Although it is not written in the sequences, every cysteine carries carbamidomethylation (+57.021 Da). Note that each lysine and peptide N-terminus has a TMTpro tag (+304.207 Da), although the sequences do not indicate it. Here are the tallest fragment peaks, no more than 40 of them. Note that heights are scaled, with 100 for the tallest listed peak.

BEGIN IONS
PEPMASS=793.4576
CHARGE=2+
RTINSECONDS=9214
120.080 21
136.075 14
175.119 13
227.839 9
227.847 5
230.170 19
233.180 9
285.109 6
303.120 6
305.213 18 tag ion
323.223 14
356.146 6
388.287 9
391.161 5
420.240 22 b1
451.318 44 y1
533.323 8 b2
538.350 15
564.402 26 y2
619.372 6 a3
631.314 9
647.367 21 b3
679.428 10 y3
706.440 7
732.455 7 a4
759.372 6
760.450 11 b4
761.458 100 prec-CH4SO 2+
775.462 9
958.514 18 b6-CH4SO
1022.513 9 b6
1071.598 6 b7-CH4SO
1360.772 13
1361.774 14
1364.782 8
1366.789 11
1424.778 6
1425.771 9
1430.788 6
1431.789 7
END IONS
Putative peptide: DLNLM[+15.9949]DIK
Confidence in the match: 70%
Not ruled out: DLNIM[+15.9949]DIK, 25%
These differ only by I and L, which have the same mass.

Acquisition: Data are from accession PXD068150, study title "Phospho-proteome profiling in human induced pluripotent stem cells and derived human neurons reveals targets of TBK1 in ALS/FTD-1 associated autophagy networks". Taxonomy: Homo sapiens. Experimental condition: method: TMTpro 18-plex, Orbitrap HCD MS2. Proteins were subjected to digestion with trypsin. Precursor fragmentation: HCD.